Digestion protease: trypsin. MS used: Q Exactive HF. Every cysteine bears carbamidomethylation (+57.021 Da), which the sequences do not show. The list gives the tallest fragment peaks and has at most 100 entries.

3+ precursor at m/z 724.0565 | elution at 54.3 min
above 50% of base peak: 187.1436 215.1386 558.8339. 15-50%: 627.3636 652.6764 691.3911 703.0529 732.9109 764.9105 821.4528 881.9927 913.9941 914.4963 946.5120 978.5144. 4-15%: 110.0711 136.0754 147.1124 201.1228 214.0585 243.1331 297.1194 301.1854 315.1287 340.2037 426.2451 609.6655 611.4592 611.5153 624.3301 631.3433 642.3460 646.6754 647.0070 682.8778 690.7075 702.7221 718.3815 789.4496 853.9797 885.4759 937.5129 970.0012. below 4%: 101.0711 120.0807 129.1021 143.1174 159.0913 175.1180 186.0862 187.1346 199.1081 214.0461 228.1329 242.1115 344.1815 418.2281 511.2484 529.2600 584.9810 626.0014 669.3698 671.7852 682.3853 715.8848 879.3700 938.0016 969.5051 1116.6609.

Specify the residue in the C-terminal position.
R, that is, arginine.

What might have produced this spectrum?
TLEGQLM[Oxidation]QHPGLGIPRPGPR [99%]

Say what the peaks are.
101.0711 = imm Q, 110.0711 = imm H, 175.1180 = y1, 186.0862 = internal GQ, 187.1436 = a2, 215.1386 = b2, 228.1329 = internal GLG, 243.1331 = internal LE, 297.1194 = internal EGQ-18, 315.1287 = internal EGQ, 340.2037 = y6^2, 344.1815 = b3, 426.2451 = y4, 511.2484 = b5-18, 529.2600 = b5, 558.8339 = y11^2, 609.6655 = y17^3, 624.3301 = b6-18, 627.3636 = y12^2, 642.3460 = b6, 652.6764 = y18^3, 682.8778 = y13-17^2, 691.3911 = y13^2, 702.7221 = p-64^3, 718.3815 = p-17^3, 732.9109 = y14-64^2, 764.9105 = y14^2, 789.4496 = y15-64^2, 821.4528 = y15^2, 881.9927 = y17-64^2, 885.4759 = y16^2, 913.9941 = y17^2, 914.4963 = y17^2 isotope, 946.5120 = y18-64^2, 969.5051 = y18-18^2, 970.0012 = y18-17^2, 978.5144 = y18^2, 1116.6609 = y11